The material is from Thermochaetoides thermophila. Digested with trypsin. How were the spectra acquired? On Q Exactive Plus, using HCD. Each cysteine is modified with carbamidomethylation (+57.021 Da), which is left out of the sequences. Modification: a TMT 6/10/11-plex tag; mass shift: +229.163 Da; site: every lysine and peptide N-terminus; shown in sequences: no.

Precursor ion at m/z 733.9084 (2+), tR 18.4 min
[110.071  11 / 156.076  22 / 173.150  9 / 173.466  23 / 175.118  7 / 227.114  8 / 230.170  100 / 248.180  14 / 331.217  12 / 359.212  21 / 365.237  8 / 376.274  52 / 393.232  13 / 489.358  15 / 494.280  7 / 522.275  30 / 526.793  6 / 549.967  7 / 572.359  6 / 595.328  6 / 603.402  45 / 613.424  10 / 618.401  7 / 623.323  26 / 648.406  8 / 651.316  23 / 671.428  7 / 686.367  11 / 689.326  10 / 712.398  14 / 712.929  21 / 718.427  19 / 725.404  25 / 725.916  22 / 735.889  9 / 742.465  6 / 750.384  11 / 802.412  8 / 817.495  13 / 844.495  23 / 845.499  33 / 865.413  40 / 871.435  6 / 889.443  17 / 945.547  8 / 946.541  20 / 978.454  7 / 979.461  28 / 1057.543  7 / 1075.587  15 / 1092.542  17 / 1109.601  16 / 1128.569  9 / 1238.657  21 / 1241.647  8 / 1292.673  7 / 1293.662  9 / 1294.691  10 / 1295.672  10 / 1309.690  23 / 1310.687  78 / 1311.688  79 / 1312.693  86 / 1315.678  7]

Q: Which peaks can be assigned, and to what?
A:
230.170  tag ion
376.274  y1+
522.275  b2+
623.323  b3+
844.495  y5+
489.358  y2+
393.232  b1+
945.547  y6+
365.237  a1+
978.454  b6+
618.401  y3+
494.280  a2+
595.328  a3+

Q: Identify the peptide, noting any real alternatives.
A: YETPEELK
Match confidence: secure, 99%

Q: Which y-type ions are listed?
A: y1, y2, y3, y5 and y6.

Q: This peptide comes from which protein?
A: Zinc finger domain-containing protein (CTHT_0018200, G0S2R6, Chaetomium thermophilum), residues 138 to 145.

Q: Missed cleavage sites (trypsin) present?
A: Zero.